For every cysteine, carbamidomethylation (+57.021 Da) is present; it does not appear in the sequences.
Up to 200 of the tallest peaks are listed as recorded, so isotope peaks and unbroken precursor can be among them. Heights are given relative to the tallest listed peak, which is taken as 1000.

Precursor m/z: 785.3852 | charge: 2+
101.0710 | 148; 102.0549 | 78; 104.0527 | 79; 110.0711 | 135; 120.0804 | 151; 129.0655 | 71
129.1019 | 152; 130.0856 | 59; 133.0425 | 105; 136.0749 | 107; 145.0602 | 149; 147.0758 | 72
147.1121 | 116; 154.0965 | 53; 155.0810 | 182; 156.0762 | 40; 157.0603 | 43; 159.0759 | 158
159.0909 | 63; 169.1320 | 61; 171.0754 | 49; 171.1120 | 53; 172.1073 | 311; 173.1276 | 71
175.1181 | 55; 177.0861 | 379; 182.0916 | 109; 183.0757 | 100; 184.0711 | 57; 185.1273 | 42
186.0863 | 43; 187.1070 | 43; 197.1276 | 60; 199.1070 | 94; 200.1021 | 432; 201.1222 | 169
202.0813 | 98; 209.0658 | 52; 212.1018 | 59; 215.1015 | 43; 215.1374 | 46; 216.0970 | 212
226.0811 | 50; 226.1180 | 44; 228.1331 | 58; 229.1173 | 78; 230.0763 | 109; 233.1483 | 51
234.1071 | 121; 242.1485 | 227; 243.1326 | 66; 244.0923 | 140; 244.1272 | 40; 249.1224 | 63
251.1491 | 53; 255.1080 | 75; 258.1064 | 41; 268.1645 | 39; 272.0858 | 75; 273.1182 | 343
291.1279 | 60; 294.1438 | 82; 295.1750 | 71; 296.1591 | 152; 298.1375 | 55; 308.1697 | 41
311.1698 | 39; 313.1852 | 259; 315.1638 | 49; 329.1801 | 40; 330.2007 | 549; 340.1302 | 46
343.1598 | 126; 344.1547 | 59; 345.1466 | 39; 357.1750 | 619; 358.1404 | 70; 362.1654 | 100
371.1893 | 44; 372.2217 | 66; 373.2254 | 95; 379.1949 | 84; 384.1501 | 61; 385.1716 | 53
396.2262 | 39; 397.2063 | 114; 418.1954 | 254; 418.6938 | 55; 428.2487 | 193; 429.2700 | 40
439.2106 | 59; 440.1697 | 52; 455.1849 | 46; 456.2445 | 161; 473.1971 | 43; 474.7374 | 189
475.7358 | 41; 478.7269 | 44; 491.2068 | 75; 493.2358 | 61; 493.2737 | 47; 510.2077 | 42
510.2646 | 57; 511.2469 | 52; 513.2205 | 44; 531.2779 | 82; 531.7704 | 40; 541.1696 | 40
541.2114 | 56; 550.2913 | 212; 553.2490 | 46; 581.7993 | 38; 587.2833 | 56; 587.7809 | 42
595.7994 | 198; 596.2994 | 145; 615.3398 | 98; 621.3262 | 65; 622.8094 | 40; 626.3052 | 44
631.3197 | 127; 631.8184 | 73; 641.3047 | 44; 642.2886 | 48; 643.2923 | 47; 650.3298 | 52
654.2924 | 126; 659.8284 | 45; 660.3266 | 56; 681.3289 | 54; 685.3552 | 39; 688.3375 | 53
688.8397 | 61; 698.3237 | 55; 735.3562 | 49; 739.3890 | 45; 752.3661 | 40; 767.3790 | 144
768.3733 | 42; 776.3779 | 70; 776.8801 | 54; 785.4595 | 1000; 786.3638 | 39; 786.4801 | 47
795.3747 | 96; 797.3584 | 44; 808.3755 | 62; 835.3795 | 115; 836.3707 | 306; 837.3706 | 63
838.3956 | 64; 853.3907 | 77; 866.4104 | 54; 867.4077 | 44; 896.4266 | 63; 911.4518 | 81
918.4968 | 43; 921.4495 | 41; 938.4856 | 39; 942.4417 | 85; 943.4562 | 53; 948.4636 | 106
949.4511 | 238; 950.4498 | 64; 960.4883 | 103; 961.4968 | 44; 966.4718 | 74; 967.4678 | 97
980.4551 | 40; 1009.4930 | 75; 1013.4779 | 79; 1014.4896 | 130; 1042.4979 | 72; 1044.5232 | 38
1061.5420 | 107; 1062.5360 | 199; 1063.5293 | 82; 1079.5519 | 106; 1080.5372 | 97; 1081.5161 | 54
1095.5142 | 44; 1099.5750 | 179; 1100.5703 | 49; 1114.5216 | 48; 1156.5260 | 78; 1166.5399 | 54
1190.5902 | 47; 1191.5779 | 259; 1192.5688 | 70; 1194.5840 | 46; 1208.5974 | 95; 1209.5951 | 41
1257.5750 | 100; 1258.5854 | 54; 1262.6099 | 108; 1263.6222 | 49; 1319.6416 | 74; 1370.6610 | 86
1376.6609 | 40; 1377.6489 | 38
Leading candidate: QALTNMGHILEAGGSA (high, 99%)
Modified residues: none; Elemental formula: C65H108N20O23S; Mass error: -3.7 ppm; Protein: 2-iminobutanoate/2-iminopropanoate deaminase-like isoform X2 (LOC116288938, A0A6P8HGF7); Location: 65-80; Precursor neutral mass: 1568.756 Da; Order taken from the database: Q1-A2, G7-H8, S15-A16
Ions assigned:
  101.07 a1
  102.05 immonium E
  104.05 immonium M
  110.07 immonium H
  129.07 int(AG)
  145.06 int(GS)
  159.08 y2-H2O
  172.11 a2
  177.09 y2
  182.09 b2-H2O
  183.08 b2-NH3
  184.07 int(GGS-H2O)
  185.13 int(AL)
  186.09 int(AGG)
  197.13 int(LT-H2O)
  200.10 b2
  202.08 int(GGS)
  215.14 int(LT)
  216.10 y3-H2O
  234.11 y3
  243.13 int(LE)
  251.15 int(HI)
  258.11 int(EAG)
  273.12 y4-H2O
  291.13 y4
  295.18 b3-H2O
  296.16 b3-NH3
  308.17 int(GHI)
  311.17 int(LTN-H2O)
  313.19 b3
  329.18 int(LTN)
  344.15 y5-H2O
  362.17 y5
  371.19 int(LEAG)
  396.23 b4-H2O
  397.21 b4-NH3
  418.20 b8-H2O++
  418.69 b8-H2O++ iso1
  439.21 int(MGHI)
  440.17 int(NMGH)
  473.20 y6-H2O
  474.74 b9-H2O++
  491.21 y6
  493.27 int(HILE)
  510.26 b5-H2O
  511.25 b5-NH3
  531.28 b10-H2O++
  531.77 b10-NH3++
  595.80 b11-H2O++
  596.30 b11-H2O++ iso1
  631.32 b12-H2O++
  631.82 b12-H2O++ iso1
  641.30 b6-H2O
  642.29 b6-NH3
  659.83 b13-H2O++
  660.33 b13-NH3++
  688.34 b14-H2O++
  688.84 b14-NH3++
  698.32 b7-H2O
  776.38 p-H2O++
  776.88 p-H2O++ iso1
  835.38 b8-H2O
  836.37 b8-NH3
  837.37 b8-NH3 iso1
  853.39 b8
  911.45 y10
  938.49 a9
  948.46 b9-H2O
  949.45 b9-NH3
  950.45 b9-NH3 iso1
  966.47 b9
  1042.50 y11
  1061.54 b10-H2O
  1062.54 b10-NH3
  1079.55 b10
  1156.53 y12
  1190.59 b11-H2O
  1191.58 b11-NH3
  1208.60 b11
  1209.60 b11 iso1
  1257.58 y13
  1258.59 y13 iso1
  1262.61 b12-NH3
  1263.62 b12-NH3 iso1
  1319.64 b13-NH3
  1370.66 y14
  1376.66 b14-NH3

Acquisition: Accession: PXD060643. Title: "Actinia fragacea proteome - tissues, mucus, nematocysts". The sample is from Actinia fragacea. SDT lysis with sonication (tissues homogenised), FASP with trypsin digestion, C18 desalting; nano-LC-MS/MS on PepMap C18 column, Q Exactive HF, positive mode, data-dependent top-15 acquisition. Sample conditions: extract: SDT buffer protein extract, trypsin digest. The peptides result from digestion with trypsin. Acquired on Q Exactive HF.